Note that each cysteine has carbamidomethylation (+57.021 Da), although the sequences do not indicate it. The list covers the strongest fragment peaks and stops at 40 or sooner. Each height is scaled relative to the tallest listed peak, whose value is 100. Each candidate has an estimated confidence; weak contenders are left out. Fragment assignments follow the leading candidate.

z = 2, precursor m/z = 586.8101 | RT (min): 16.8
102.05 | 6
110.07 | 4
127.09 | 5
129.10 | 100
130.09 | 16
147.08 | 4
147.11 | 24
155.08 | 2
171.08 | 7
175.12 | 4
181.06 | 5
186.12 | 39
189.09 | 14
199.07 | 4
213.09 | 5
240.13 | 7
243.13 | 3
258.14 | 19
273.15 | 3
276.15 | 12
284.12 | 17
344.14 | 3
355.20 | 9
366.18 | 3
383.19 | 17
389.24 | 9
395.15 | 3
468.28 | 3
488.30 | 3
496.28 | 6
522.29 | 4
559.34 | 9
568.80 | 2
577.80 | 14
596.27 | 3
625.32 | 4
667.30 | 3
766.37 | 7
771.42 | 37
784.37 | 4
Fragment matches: 147.11: y1, 276.15: y2, 389.24: y3, 488.30: y4, 559.34: y5, 771.42: y7, 522.29: y10^2, 784.37: b8, 129.10: y1-H2O, 130.09: y1-NH3, 258.14: y2-H2O, 199.07: b2-H2O, 596.27: b6-H2O, 667.30: b7-H2O, 766.37: b8-H2O, 102.05: a1, 189.09: a2, 577.80: precursor-H2O^2, 186.12: internal-GK, 213.09: internal-PD, 243.13: internal-IE, 273.15: internal-SGK, 284.12: internal-PDA, 383.19: internal-PDAV, 496.28: internal-PDAVI, 625.32: internal-PDAVIE
Top candidate: ESGKPDAVIEK
Est. probability: 99%
Modified residues: none; Mass error: -2.4 ppm; Explained intensity: 86%; Cleavages seen: 7 of 10; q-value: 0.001; Measured neutral mass: 1171.606 Da

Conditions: Protease: trypsin. Recorded with HCD fragmentation (instrument: Q Exactive).